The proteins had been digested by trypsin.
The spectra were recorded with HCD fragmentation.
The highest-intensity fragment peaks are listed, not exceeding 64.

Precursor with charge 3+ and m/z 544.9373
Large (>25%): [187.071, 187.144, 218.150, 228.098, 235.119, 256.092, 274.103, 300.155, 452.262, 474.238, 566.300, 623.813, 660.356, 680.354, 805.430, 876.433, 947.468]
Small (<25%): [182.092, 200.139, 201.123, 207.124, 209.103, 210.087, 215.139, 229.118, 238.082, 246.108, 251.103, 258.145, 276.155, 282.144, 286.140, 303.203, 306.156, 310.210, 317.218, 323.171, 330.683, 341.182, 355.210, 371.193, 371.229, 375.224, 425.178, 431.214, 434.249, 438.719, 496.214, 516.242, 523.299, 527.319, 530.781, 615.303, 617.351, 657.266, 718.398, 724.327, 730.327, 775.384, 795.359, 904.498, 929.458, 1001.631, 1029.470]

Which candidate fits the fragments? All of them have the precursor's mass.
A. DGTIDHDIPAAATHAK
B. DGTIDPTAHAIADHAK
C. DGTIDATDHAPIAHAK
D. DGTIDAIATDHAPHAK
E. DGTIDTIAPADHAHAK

D - DGTIDAIATDHAPHAK. b and y ions that find a matching peak: 6 for A, 6 for B, 7 for C, 16 for D and 6 for E.

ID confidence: 0.99
Annotation:
187.144,int(TI-CO)
200.139,y2-H2O
201.123,y2-NH3
207.124,int(PH-CO)
209.103,int(HA)
215.139,int(TI)
218.150,y2
229.118,int(ID)
235.119,int(PH)
246.108,a3
256.092,b3-H2O
274.103,b3
300.155,int(IDA)
306.156,int(HAP)
330.683,y6²⁺
355.210,y3
371.193,int(DAIA)
425.178,int(ATDH)
434.249,y4-H2O
438.719,y8²⁺
452.262,y4
474.238,y9²⁺
523.299,y5
530.781,y10²⁺
566.300,y11²⁺
615.303,y12-NH3²⁺
623.813,y12²⁺
660.356,y6
680.354,y13²⁺
775.384,y7
876.433,y8
929.458,y9-H2O
947.468,y9
Likely interfering peptide: DAVSTELVEK, 2+, precursor 545.79. Ions: b2 187.071, y2 276.155, b3 286.140, y3 375.224, y5 617.351, y6 718.398, y7 805.430, y8 904.498